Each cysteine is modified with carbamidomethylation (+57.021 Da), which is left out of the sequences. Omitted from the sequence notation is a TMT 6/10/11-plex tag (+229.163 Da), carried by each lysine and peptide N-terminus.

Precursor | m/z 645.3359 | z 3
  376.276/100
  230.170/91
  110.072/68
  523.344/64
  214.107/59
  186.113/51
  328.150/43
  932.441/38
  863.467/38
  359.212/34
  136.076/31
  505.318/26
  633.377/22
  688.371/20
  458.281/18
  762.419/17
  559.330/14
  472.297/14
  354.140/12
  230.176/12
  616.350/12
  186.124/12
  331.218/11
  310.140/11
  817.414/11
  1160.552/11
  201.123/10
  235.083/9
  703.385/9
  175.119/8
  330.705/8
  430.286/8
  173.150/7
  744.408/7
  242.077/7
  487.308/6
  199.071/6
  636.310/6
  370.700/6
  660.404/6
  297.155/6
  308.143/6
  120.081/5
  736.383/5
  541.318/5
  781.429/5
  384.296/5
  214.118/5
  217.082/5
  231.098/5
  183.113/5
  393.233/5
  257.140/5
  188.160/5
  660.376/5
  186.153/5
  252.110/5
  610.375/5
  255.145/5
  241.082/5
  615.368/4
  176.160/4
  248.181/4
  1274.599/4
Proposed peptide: EVTEEDLN[+0.9840]NHFK
Match confidence: 0.80
Next best: EVTEEDLNN[+0.9840]HFK, 0.15
Species: Homo sapiens
Marked peaks for the leading candidate:
110.07: H immonium
120.08: F immonium
183.11: internal VT-H2O
201.12: internal VT
230.17: tag ion
231.10: internal TE
252.11: internal NH
330.71: y3(2+)
331.22: a1
359.21: b1
376.28: y1
430.29: a2
458.28: b2
523.34: y2
541.32: b3-H2O
559.33: b3
660.38: a4
660.40: y3
688.37: b4
817.41: b5
932.44: b6
1160.55: b8
1274.60: b9

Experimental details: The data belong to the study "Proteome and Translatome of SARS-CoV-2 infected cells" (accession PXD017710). The specimen is from Homo sapiens. Sample conditions: run type: fraction series; material: cells; fraction: 2. The digestion used trypsin. Recorded with HCD fragmentation (instrument: Q Exactive HF).